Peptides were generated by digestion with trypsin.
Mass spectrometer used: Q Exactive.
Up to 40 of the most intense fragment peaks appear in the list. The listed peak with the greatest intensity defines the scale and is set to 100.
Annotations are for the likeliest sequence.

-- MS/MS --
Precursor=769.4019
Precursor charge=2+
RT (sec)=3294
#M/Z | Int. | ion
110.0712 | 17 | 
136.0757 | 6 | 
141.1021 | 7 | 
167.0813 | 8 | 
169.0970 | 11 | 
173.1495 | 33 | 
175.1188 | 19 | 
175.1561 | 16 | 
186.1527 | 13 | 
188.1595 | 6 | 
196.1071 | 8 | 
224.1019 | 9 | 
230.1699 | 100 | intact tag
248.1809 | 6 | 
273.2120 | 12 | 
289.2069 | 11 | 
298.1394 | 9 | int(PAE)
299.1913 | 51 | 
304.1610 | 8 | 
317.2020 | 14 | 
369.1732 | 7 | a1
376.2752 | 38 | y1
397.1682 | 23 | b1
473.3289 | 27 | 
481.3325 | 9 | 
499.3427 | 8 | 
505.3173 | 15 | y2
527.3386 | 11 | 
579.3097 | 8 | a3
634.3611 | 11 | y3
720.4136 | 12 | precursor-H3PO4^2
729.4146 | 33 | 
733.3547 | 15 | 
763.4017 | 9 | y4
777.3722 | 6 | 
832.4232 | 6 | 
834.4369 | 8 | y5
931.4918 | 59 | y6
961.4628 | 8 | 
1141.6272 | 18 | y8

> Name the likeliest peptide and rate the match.
(tmt)-S(ph)PLPAEEEK(tmt)
P(correct): 0.99